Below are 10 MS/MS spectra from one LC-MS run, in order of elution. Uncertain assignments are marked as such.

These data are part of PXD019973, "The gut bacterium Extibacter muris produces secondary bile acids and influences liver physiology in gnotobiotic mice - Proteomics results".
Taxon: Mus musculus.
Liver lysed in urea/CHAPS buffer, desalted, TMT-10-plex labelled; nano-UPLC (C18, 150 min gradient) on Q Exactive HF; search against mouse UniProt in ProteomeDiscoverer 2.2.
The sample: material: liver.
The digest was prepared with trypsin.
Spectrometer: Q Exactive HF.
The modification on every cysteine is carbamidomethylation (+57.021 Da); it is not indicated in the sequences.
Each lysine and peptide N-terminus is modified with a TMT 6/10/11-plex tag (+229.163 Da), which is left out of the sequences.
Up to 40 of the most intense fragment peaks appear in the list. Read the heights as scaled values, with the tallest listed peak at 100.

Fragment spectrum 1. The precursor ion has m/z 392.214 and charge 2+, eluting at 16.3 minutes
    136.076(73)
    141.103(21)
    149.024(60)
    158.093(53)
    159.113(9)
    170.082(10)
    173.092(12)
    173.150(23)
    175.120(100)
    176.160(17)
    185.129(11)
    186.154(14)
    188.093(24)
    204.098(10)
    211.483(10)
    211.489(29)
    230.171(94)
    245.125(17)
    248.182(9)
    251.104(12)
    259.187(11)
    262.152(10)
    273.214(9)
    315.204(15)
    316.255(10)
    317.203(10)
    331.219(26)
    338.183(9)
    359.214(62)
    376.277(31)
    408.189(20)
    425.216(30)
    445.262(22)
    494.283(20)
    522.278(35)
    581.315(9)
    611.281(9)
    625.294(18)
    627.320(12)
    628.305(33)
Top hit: no confident match

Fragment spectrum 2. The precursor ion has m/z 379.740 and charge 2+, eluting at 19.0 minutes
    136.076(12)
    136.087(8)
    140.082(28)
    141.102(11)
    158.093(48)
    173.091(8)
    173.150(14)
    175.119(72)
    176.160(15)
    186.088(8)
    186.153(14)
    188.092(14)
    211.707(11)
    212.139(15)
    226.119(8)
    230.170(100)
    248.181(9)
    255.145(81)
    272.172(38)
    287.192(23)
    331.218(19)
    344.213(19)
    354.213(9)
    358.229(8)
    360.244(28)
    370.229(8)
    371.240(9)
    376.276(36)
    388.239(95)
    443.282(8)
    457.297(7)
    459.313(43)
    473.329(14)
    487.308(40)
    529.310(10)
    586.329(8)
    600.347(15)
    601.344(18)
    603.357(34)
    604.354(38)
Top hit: no confident match

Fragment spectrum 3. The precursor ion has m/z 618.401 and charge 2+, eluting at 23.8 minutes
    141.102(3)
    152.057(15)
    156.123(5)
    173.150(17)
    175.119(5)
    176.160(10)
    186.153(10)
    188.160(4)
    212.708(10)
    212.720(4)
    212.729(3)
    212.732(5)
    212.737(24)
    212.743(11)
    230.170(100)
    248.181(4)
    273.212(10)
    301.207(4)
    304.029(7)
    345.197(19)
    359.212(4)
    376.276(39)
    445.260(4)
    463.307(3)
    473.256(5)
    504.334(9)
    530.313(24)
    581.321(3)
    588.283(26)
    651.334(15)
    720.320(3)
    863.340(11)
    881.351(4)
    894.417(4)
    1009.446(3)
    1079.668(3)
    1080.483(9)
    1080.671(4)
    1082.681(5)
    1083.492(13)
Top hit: no peptide assigned

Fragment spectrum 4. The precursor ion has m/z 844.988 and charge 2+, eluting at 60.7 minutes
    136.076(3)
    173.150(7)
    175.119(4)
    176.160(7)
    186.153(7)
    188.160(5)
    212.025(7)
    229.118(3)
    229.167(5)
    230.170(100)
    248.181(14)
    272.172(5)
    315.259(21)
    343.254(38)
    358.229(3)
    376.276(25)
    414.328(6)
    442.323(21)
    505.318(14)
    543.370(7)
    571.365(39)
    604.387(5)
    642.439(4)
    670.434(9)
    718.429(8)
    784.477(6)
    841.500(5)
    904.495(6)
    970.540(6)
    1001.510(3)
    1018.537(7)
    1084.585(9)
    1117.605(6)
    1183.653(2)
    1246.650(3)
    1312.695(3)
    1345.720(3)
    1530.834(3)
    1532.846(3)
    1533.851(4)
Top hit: unidentified

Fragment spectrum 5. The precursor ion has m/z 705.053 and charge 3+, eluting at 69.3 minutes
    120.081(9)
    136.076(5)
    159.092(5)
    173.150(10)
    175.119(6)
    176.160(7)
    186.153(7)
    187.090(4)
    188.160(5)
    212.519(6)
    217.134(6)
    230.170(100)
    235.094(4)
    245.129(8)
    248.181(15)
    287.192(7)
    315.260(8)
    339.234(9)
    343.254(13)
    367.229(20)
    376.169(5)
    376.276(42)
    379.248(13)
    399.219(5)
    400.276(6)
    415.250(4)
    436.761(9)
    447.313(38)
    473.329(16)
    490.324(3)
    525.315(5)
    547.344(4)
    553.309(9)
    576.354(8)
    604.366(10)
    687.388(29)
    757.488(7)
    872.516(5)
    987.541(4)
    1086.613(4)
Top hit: unassigned

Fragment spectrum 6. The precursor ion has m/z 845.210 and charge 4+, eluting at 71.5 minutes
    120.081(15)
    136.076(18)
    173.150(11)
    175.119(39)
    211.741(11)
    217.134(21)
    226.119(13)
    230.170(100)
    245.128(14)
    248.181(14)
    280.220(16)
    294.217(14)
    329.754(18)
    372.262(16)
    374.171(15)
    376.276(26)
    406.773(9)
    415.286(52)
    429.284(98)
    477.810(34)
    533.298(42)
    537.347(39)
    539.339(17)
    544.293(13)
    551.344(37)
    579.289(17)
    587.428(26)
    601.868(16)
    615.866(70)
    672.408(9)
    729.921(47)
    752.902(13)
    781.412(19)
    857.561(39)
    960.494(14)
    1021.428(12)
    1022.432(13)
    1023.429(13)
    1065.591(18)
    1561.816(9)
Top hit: not identified

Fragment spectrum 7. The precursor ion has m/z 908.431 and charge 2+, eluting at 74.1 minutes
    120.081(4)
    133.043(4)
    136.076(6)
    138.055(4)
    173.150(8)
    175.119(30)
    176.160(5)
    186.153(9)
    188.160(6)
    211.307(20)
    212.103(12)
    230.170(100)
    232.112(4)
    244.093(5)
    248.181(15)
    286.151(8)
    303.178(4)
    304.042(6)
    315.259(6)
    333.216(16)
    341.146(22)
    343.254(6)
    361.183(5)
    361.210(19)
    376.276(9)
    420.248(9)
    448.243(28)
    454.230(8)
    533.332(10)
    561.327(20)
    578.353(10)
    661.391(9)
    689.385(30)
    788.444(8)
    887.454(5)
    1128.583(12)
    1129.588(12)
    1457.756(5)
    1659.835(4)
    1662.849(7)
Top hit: no reliable match

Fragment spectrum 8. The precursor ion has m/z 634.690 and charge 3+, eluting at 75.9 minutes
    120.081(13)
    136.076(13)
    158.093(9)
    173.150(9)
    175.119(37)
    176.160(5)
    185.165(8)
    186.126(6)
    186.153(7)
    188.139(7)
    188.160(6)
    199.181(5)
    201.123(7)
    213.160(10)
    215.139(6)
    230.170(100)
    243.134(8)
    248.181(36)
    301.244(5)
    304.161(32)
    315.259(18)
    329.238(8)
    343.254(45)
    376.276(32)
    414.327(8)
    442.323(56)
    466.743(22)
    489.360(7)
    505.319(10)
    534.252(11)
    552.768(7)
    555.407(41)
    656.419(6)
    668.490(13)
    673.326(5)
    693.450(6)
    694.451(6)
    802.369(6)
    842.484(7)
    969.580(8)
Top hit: unassigned

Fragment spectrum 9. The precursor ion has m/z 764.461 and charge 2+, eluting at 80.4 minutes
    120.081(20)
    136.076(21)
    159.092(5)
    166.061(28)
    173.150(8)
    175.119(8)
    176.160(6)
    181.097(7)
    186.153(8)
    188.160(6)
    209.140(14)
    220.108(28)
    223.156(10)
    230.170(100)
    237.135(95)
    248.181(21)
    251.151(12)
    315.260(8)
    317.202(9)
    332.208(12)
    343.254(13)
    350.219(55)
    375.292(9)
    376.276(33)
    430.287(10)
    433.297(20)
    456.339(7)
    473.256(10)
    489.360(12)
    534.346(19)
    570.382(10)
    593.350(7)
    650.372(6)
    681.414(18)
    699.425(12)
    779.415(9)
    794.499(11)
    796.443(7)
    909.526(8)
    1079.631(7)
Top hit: unknown

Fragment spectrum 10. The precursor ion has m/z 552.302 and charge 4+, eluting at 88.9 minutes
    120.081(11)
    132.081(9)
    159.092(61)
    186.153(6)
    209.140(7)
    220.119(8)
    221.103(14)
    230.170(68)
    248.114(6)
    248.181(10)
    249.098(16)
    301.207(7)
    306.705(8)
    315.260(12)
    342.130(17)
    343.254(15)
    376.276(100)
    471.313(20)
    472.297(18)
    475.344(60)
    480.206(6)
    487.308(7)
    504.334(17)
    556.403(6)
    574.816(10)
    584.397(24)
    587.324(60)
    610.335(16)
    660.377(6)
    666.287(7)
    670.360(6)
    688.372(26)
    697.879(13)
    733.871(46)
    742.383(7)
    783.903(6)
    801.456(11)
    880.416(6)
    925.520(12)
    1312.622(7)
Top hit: unknown